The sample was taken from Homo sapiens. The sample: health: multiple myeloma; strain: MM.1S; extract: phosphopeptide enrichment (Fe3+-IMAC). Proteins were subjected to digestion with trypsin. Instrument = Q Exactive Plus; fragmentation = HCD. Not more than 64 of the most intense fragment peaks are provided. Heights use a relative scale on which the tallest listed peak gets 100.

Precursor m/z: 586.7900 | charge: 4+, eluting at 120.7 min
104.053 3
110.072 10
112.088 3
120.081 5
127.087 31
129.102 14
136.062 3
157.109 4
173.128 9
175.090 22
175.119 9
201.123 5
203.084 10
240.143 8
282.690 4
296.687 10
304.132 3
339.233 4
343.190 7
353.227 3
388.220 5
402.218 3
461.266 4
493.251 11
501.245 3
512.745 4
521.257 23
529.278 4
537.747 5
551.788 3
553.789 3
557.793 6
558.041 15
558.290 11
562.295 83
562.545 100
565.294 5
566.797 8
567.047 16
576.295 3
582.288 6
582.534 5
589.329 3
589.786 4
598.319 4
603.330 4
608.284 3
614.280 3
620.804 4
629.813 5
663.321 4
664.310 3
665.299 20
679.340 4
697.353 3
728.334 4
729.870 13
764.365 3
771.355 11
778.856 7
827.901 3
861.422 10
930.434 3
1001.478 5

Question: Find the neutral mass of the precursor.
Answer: Result 2343.131 Da; calc: (m/z − 1.00728) × 4.

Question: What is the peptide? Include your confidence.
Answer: RRPS(+79.97)LLSEFHPGSDRPQER - confident, 99%

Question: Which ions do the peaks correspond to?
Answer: 110.072 = imm. H, 112.088 = imm. R-NH3, 120.081 = imm. F, 157.109 = b2(2+), 175.119 = y1, 240.143 = b4-H3PO4(2+), 296.687 = b5-H3PO4(2+), 343.190 = y5(2+), 353.227 = b6-H3PO4(2+), 402.218 = b6(2+), 461.266 = b8-H3PO4(2+), 501.245 = b8-H2O(2+), 512.745 = y9-NH3(2+), 521.257 = y9(2+), 529.278 = y4, 562.295 = precursor-H3PO4(4+), 562.545 = precursor-H3PO4(4+) iso1, 582.288 = precursor-H2O(4+), 582.534 = precursor-NH3(4+), 589.786 = y10(2+), 603.330 = b10-H3PO4(2+), 663.321 = y11(2+), 764.365 = b13-NH3(2+), 771.355 = y13(2+), 827.901 = y14(2+)

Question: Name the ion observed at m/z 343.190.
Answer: m/z 343.190: y5(2+), the last 5 residues (RPQER), charge 2+.

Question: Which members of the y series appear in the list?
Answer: y1, y4, y5, y9, y10, y11, y13 and y14.